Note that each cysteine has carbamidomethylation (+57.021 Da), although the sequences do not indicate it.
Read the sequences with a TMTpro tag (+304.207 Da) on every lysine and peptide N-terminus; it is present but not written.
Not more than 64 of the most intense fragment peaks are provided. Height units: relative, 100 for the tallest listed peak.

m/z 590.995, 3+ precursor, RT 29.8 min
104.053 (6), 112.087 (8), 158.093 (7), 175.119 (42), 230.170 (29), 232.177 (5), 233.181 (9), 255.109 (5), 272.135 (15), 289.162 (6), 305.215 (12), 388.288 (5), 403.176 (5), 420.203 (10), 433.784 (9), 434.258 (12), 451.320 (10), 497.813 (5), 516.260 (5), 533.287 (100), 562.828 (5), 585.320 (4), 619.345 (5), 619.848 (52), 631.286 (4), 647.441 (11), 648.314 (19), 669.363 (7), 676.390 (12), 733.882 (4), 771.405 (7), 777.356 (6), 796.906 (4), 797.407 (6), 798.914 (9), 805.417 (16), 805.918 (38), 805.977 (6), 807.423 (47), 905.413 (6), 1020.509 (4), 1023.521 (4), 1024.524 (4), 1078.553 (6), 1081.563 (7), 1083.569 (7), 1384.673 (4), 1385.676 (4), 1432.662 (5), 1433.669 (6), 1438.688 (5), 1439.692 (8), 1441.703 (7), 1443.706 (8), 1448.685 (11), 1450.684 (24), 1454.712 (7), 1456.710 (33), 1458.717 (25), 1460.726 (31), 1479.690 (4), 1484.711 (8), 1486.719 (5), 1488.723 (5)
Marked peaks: 175.119 [y1], 289.162 [y2], 420.203 [y3], 533.287 [y4], 648.314 [y5], 777.356 [y6], 905.413 [y7], 669.363 [y8++], 434.258 [b1], 433.784 [b2++], 497.813 [b3++], 619.848 [b5++], 676.390 [b6++], 158.093 [y1-NH3], 272.135 [y2-NH3], 403.176 [y3-NH3], 516.260 [y4-NH3], 631.286 [y5-NH3], 585.320 [prec-NH3+++], 104.053 [M immonium], 112.087 [R-NH3 immonium], 305.215 [intact tag]
Candidate: EKQEDIMNR (confidence 99%)
PTMs: only the fixed ones
Formula: C62[13C]14H129N17[15N]4O24S
Intensity explained: 44%
Bond coverage: 8 of 8
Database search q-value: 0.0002
Protein match: Nuclear pore complex protein Nup88 (NUP88, Q99567)
Protein positions: 631-639
Protein's organism: Homo sapiens
Observed mass: 1769.963 Da

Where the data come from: Conditions of this sample: organism: Homo sapiens; influenza A virus; strain: A549; material: cells; fraction: F14. The protease here was trypsin. For these spectra the fragmentation method was HCD.